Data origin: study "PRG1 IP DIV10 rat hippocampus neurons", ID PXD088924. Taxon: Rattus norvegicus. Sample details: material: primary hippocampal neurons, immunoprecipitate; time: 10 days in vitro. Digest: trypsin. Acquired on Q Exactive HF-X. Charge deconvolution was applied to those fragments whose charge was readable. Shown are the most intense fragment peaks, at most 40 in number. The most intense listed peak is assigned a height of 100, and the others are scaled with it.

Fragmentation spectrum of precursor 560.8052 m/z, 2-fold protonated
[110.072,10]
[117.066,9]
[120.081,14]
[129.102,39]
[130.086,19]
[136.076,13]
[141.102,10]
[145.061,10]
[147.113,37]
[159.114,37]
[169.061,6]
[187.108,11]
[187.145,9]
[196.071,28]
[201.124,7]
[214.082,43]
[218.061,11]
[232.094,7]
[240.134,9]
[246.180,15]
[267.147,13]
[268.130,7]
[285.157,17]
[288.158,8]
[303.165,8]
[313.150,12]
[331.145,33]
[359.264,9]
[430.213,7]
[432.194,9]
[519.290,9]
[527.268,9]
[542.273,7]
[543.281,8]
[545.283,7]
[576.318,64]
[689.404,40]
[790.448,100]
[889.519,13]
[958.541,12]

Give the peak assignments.
  117.066 a2
  129.102 y1-H2O
  130.086 y1-NH3
  145.061 b2
  147.113 y1
  159.114 int. SV-CO
  187.108 int. SV
  201.124 int. VT
  214.082 b3-H2O
  218.061 int. GC(+57.02)
  232.094 b3
  246.180 y2
  313.150 b4-H2O
  331.145 int. LGC(+57.02)
  359.264 y3
  430.213 int. GC(+57.02)LV
  519.290 y4
  576.318 y5
  689.404 y6
  790.448 y7
  889.519 y8
  958.541 y9-H2O

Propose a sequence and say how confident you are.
{"GSSVTLGC(+57.02)LVK": "99%"}

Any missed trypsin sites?
No missed sites.